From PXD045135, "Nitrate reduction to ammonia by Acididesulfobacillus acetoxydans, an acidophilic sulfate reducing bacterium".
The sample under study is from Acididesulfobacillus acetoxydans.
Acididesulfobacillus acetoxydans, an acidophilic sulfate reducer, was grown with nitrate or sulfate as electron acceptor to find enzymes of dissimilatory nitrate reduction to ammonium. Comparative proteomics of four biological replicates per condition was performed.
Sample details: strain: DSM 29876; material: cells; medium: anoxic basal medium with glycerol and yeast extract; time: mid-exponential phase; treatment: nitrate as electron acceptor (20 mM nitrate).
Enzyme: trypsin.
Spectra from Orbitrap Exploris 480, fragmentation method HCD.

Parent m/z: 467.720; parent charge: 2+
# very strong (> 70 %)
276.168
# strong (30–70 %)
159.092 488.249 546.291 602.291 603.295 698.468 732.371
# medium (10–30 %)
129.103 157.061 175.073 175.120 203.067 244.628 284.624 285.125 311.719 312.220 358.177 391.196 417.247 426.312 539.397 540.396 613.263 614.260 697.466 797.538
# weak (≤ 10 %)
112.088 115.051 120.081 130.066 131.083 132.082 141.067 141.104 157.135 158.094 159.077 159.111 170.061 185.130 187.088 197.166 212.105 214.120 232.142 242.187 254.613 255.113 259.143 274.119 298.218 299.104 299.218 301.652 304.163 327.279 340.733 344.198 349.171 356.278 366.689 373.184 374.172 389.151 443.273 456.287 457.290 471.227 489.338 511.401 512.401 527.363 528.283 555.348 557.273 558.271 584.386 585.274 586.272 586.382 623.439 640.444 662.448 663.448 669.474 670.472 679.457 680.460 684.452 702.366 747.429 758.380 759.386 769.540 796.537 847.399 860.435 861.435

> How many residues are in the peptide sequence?
The peptide has 7 residues.

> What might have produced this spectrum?
SDWELER
Confidence: confident, 99%

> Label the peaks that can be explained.
y4 = 546.291; y5 = 732.371; immonium W = 159.092; y3 = 417.247; y1 = 175.120; b2 = 203.067; b5-H2O = 613.263; y5-NH3++ = 358.177; a2 = 175.073; y4-H2O = 528.283; y6 = 847.399; y2 = 304.163; y1-NH3 = 158.094; y5++ = 366.689; b3 = 389.151; immonium R-NH3 = 112.088
Probably mixed in: KILALTGVNPDTR, 3+, precursor 466.61. Ions: b2 = 242.187; y2 = 276.168; y3 = 391.196; b4 = 426.312; y4 = 488.249; b5 = 539.397; y5 = 602.291; b6 = 640.444; b7 = 697.466; y7 = 758.380; b8 = 796.537